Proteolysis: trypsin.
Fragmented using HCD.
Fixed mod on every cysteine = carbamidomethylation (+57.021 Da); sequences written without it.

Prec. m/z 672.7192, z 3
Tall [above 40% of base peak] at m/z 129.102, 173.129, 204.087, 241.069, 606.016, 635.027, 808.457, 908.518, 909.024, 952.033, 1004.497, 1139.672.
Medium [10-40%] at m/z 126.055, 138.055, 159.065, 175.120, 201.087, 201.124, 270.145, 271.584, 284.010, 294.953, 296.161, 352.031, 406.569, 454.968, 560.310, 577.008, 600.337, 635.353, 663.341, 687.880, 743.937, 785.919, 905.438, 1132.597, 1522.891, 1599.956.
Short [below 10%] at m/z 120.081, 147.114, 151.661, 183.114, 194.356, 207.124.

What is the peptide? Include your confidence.
ISSLEIKLKVSEEEKQR, probability 0.99

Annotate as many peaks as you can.
952.033: y16++; 808.457: y13++; 909.024: y15++ 13C; 908.518: y15++; 635.027: y16+++; 1004.497: y8+; 606.016: y15+++; 173.129: a2+; 270.145: b3-H2O+; 743.937: y12++; 905.438: y7+; 1132.597: y9+; 175.120: y1+; 201.124: b2+; 560.310: y4+; 183.114: b2-H2O+